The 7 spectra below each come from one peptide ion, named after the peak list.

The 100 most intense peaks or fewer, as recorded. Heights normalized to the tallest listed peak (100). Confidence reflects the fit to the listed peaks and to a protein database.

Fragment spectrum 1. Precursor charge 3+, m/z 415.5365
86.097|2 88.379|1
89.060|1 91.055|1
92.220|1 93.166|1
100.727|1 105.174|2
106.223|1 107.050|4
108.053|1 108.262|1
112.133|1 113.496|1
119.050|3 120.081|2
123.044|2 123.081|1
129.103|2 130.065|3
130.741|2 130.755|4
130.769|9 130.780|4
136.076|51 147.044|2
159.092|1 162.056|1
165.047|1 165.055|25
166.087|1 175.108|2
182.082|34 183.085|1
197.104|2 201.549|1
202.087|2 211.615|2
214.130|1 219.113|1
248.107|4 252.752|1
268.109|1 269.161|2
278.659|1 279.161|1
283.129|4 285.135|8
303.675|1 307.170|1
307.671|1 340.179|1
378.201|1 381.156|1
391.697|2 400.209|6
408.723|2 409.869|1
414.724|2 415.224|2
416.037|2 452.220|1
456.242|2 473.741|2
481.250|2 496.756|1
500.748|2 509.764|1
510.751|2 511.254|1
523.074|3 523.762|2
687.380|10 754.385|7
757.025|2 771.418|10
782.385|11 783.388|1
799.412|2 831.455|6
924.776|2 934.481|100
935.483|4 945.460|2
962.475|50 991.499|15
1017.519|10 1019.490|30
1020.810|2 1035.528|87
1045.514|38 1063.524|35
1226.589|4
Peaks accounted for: 182.082 = y1 +Y; 283.129 = y2 +T; 214.130 = b2 +GR; 400.209 = b3 +W; 278.659 = b4^2 +R; 307.170 = b5^2 +G; 799.412 = b6 +W; 962.475 = b7 +Y; 1063.524 = b8 +T; 197.104 = b2-NH3; 782.385 = b6-NH3; 391.697 = b6-NH3^2; 1045.514 = b8-H2O; 771.418 = a6; 934.481 = a7; 1035.528 = a8; 136.076 = immonium Y; 159.092 = immonium W; 183.085 = y1 isotope; 783.388 = b6-NH3 isotope; 935.483 = a7 isotope
Potential peptides:
* GRWRGWYTY - 99%
Source protein: Protein CNPPD1 (CNPPD1, Q9BV87)
Neutral mass: 1243.588 Da

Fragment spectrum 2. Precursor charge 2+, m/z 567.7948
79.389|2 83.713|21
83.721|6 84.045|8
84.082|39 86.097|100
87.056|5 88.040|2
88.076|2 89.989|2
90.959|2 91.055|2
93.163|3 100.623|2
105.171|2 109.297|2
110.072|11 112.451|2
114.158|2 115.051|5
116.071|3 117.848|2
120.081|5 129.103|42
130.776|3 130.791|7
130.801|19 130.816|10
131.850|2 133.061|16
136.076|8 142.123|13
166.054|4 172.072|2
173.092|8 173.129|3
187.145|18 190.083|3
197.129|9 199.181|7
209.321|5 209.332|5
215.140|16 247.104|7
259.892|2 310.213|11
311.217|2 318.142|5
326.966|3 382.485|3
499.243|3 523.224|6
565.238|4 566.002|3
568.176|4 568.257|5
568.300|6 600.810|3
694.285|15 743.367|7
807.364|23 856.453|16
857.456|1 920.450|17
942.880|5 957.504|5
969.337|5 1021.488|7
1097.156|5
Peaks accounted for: 166.054 = y1 +M(ox); 565.238 = y4 +REN; 694.285 = y5 +E; 807.364 = y6 +I; 920.450 = y7 +L; 1021.488 = y8 +T; 215.140 = b2 +IT; 743.367 = y6-CH4SO; 856.453 = y7-CH4SO; 957.504 = y8-CH4SO; 197.129 = b2-H2O; 310.213 = b3-H2O; 187.145 = a2; 84.045 = immonium E-H2O; 86.097 = immonium L/I; 87.056 = immonium N; 311.217 = b3-H2O isotope; 857.456 = y7-CH4SO isotope
Potential peptides:
* ITLIERENM(ox) - 99%
Source protein: SWI/SNF-related matrix-associated actin-dependent regulator of chromatin subfamily A member 5 (SMARCA5, O60264)
Neutral mass: 1133.575 Da

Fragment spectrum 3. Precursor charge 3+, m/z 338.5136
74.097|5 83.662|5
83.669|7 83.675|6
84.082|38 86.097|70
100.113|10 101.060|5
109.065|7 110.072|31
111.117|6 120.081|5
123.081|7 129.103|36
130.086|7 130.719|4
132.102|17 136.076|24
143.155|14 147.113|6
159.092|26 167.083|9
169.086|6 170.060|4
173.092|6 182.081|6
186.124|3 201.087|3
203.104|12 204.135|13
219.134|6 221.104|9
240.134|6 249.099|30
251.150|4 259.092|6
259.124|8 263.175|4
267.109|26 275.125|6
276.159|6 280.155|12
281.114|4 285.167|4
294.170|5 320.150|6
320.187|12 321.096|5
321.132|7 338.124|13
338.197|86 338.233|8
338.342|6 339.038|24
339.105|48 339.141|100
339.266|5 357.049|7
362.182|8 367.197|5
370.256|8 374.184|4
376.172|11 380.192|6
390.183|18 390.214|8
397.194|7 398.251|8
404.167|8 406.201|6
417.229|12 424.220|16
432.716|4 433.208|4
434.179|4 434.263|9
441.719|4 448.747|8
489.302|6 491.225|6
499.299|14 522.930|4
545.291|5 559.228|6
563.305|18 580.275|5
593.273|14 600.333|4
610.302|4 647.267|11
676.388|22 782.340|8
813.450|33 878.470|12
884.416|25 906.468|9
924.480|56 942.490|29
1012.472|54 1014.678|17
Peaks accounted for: 132.102 = y1 +L; 219.134 = y2 +S; 434.263 = y4 +KS; 563.305 = y5 +E; 676.388 = y6 +L; 813.450 = y7 +H; 942.490 = y8 +E; 201.087 = b2 +AE; 580.275 = b5 +HLE; 441.719 = b8^2 +KSS; 545.291 = y5-H2O; 924.480 = y8-H2O; 432.716 = b8-H2O^2; 433.208 = b8-NH3^2; 173.092 = a2; 362.182 = internal EHL-H2O; 380.192 = internal EHL; 84.082 = immonium K-NH3; 86.097 = immonium L/I; 110.072 = immonium H
Potential peptides:
* AEHLEKSSL - 99%
Source protein: Telomere-associated protein RIF1 (RIF1, Q5UIP0)
Neutral mass: 1012.519 Da

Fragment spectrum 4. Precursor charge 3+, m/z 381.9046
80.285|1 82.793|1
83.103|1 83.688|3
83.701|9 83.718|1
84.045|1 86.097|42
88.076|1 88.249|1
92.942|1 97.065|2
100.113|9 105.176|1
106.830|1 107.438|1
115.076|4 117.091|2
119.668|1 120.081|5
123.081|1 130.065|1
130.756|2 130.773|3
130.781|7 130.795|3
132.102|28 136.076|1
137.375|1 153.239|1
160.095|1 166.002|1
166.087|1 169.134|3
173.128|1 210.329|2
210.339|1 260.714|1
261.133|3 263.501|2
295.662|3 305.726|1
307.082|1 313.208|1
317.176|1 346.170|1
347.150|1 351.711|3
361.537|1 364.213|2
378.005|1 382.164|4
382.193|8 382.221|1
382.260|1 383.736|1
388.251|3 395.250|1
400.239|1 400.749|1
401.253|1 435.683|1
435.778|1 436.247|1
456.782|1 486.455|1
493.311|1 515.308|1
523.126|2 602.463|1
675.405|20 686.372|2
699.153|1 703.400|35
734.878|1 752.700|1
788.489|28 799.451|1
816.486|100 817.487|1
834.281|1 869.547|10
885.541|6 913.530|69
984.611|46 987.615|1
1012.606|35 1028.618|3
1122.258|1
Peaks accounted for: 132.102 = y1 +L; 313.208 = b2 +RR; 295.662 = b4^2 +YN; 703.400 = b5 +I; 816.486 = b6 +I; 913.530 = b7 +P; 1012.606 = b8 +V; 686.372 = b5-NH3; 799.451 = b6-NH3; 675.405 = a5; 788.489 = a6; 885.541 = a7; 984.611 = a8; 86.097 = immonium L/I; 136.076 = immonium Y; 817.487 = b6 isotope
Potential peptides:
* RRYNIIPVL - 99%
Source protein: V-type proton ATPase subunit H (ATP6V1H, Q9UI12)
Neutral mass: 1142.692 Da

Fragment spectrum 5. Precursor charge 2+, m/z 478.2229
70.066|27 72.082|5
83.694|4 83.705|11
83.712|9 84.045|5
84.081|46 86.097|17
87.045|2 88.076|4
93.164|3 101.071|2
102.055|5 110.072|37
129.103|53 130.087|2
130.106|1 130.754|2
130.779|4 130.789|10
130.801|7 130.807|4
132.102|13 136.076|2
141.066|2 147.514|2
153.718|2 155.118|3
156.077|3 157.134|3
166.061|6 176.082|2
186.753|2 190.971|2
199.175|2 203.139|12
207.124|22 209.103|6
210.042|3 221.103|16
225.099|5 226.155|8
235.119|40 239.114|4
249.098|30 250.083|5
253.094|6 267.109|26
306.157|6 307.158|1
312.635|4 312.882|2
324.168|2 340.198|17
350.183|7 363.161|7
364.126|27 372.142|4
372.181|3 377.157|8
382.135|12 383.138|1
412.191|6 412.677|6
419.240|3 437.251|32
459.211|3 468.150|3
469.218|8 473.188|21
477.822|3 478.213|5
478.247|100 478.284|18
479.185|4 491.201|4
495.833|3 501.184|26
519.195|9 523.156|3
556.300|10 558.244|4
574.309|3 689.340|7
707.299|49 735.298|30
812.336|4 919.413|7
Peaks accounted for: 132.102 = y1 +L; 203.139 = y2 +A; 340.198 = y3 +H; 437.251 = y4 +P; 574.309 = y5 +H; 689.340 = y6 +D; 267.109 = b2 +EH; 382.135 = b3 +D; 519.195 = b4 +H; 377.157 = b6^2 +PH; 412.677 = b7^2 +A; 419.240 = y4-H2O; 249.098 = b2-H2O; 364.126 = b3-H2O; 501.184 = b4-H2O; 735.298 = b6-H2O; 102.055 = a1; 239.114 = a2; 491.201 = a4; 469.218 = precursor-H2O^2; 207.124 = internal HP-CO; 209.103 = internal HA; 225.099 = internal HD-CO; 235.119 = internal HP; 253.094 = internal HD; 306.157 = internal PHA; 372.181 = internal HPH; 70.066 = immonium P; 84.045 = immonium E-H2O; 86.097 = immonium L/I; 110.072 = immonium H; 307.158 = internal PHA isotope; 383.138 = b3 isotope
Potential peptides:
* EHDHPHAL - 99%
Source protein: Serine/threonine-protein kinase RIO1 (RIOK1, Q9BRS2)
Neutral mass: 954.431 Da

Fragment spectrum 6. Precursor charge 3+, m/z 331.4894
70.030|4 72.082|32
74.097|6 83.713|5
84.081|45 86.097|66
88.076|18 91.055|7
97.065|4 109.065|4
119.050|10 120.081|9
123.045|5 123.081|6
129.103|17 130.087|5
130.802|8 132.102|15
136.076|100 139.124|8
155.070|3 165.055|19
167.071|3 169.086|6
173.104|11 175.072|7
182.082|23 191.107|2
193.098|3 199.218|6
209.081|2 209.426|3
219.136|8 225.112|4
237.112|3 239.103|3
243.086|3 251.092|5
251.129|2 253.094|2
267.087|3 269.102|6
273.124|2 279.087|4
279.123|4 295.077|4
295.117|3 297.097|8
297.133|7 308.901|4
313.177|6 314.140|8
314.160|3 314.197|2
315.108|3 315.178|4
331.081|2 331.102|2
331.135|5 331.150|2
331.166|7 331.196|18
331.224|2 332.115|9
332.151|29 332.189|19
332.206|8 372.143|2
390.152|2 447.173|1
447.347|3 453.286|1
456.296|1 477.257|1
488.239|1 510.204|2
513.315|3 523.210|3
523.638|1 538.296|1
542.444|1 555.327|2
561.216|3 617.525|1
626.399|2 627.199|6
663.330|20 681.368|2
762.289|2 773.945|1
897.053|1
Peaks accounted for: 132.102 = y1 +L; 253.094 = b2 +DH; 390.152 = b3 +H; 447.173 = b4 +G; 561.216 = b5 +N; 762.289 = b7 +SN; 372.143 = b3-H2O; 72.082 = immonium V; 86.097 = immonium L/I
Potential peptides:
* DHHGNSNVL - 99%
Source protein: BAH and coiled-coil domain-containing protein 1 (BAHCC1, Q9P281)
Neutral mass: 991.446 Da

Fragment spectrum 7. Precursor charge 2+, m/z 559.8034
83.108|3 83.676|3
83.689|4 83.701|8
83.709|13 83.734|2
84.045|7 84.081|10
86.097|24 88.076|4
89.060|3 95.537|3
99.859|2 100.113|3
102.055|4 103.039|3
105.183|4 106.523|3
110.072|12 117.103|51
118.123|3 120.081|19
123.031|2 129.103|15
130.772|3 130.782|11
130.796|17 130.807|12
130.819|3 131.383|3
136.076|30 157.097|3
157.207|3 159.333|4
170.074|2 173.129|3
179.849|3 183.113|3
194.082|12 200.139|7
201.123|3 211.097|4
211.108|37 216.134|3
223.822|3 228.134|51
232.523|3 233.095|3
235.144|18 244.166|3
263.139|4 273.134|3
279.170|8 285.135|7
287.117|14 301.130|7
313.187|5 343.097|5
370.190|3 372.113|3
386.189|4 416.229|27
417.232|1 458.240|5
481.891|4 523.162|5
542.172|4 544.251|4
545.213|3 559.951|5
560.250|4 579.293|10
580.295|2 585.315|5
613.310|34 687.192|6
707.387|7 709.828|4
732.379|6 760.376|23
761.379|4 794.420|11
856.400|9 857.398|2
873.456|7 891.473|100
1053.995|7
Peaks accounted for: 279.170 = y2 +FL; 416.229 = y3 +H; 579.293 = y4 +Y; 707.387 = y5 +K; 794.420 = y6 +S; 891.473 = y7 +P; 228.134 = b2 +VQ; 873.456 = y7-H2O; 211.108 = b2-NH3; 200.139 = a2; 216.134 = internal SK; 273.134 = internal YH-CO; 285.135 = internal HF; 301.130 = internal YH; 313.187 = internal PSK; 613.310 = internal PSKYH; 760.376 = internal PSKYHF; 84.045 = immonium Q-NH3; 84.081 = immonium K-NH3; 86.097 = immonium L/I; 110.072 = immonium H; 120.081 = immonium F; 136.076 = immonium Y; 417.232 = y3 isotope; 580.295 = y4 isotope; 761.379 = internal PSKYHF isotope
Potential peptides:
* VQPSKYHFL - 99%
Source protein: Melanoma-associated antigen F1 (MAGEF1, Q9HAY2)
Neutral mass: 1117.592 Da

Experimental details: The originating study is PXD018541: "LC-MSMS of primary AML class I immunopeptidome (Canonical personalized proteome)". Species: Homo sapiens. Note that the peptides were measured with no protease digestion. Mass spectrometer used: Q Exactive HF.